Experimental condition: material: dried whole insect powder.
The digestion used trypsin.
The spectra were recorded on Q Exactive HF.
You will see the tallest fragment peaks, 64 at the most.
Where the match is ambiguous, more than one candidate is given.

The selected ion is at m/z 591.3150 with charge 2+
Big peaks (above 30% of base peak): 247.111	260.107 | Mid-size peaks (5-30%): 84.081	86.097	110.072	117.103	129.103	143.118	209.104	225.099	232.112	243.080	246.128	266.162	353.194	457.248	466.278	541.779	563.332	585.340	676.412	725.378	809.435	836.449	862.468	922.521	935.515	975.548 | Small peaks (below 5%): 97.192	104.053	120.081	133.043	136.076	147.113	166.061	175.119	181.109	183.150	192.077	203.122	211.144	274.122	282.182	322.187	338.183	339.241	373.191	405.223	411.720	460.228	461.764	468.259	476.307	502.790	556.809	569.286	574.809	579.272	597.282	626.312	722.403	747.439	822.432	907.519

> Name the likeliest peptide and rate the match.
VC(cam)ISHKPLPM 0.99

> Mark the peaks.
247.111 is y2+, 457.248 is y4+, 585.340 is y5+, 722.403 is y6+, 809.435 is y7+, 405.223 is y7++, 922.521 is y8+, 461.764 is y8++, 541.779 is y9++, 260.107 is b2+, 373.191 is b3+, 460.228 is b4+, 597.282 is b5+, 725.378 is b6+, 822.432 is b7+, 411.720 is b7++, 935.515 is b8+, 468.259 is b8++, 353.194 is y6-NH3++, 579.272 is b5-H2O+, 232.112 is a2+, 569.286 is a5+, 907.519 is a8+, 183.150 is int. PL-CO, 211.144 is int. PL, 225.099 is int. SH, 246.128 is int. C(cam)I-CO, 266.162 is int. HK, 274.122 is int. C(cam)I, 338.183 is int. ISH, 339.241 is int. KPL, 466.278 is int. ISHK, 84.081 is imm. K-NH3, 86.097 is imm. L/I, 104.053 is imm. M, 110.072 is imm. H, 133.043 is imm. C(cam)

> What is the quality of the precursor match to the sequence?
The calculated value is m/z 591.3121, and the resulting error is +4.9 ppm.